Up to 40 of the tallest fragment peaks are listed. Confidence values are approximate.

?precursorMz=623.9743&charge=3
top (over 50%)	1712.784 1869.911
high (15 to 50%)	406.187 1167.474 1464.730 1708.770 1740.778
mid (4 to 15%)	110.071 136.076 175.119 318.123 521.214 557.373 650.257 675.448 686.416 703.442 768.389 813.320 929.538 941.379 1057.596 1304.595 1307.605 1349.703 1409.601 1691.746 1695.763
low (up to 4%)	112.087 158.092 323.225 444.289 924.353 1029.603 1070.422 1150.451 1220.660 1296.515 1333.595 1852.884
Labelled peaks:
175.119 y1 +R
406.187 y3 +AC(+57.02)
521.214 y4 +D
650.257 y5 +E
813.320 y6 +Y
941.379 y7 +Q
1070.422 y8 +E
1167.474 y9 +P
1296.515 y10 +E
1409.601 y11 +L
703.442 b3 +(+304.21)-RLE
929.538 b5 +PE
1057.596 b6 +Q
1220.660 b7 +Y
1349.703 b8 +E
1464.730 b9 +D
768.389 b10²⁺ +A
158.092 y1-NH3
318.123 y2-NH3
924.353 y7-NH3
1150.451 y9-NH3
557.373 b2-NH3
686.416 b3-NH3
675.448 a3
1029.603 a6
1869.911 precursor
112.087 imm(R-NH3)
136.076 imm(Y)
Best hit: (+304.21)-RLEPEQYEDAC(+57.02)R
Estimated probability: 0.99
Alternatives: none
Modified residues: a TMTpro tag on the N-terminus and carbamidomethylation on C11
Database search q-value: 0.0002
Precursor neutral mass: 1868.901 Da
Residues the ladder does not order: none

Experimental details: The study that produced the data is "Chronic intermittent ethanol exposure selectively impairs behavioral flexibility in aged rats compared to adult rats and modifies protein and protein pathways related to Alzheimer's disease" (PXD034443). The sample under study is from Rattus norvegicus. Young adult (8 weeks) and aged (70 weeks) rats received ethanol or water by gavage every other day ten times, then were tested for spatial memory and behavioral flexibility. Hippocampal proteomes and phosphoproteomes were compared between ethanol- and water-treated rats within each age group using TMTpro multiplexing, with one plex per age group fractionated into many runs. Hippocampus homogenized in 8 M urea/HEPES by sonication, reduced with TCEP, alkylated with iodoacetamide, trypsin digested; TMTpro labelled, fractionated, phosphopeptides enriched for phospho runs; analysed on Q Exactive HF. Sample conditions: material: hippocampus; time: young adult (8 weeks old at start); tmt mix: ethanol gavage and water gavage rats; fraction: 10. The digesting enzyme was trypsin. Measured on Q Exactive HF.